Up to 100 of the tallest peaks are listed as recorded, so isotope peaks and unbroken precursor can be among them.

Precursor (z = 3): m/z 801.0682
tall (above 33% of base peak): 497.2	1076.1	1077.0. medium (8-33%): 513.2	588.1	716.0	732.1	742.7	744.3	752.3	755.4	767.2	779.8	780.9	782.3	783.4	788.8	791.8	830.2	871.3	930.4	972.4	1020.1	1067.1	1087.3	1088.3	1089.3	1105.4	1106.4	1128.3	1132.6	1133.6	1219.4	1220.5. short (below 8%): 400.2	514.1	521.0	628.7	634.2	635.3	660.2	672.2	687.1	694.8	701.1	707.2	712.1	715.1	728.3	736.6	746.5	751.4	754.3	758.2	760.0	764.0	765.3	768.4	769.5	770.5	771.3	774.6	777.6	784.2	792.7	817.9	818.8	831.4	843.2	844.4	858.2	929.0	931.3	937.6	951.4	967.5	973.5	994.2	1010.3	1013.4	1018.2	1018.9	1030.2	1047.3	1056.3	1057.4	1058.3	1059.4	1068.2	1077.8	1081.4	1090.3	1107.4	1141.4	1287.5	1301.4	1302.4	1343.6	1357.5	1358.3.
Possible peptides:
1) HIDCAQVYQNEKEVGVALQEK, 0.99
Modified residues: none
Molecular formula: C103H165N29O35S
Calculated monoisotopic mass: 2400.1744 Da
Bonds covered: 11 of 20
Observed mass: 2400.183 Da
Annotation: 588.1 (y5+), 744.3 (y7+), 752.3 (b20+++), 755.4 (y20+++), 767.2 (b7+), 779.8 (b13++), 930.4 (b8+), 972.4 (y9+), 973.5 (y9+ M+1), 1058.3 (b9+), 1067.1 (y19-H2O++), 1076.1 (y19++), 1128.3 (b20++), 1132.6 (y20++), 1301.4 (b11+), 1302.4 (b11+ M+1), 1343.6 (y12+)

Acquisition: The digesting enzyme was trypsin. Peptide fragmentation: CID. Low-resolution MS/MS; allow 0.5 m/z on fragment masses.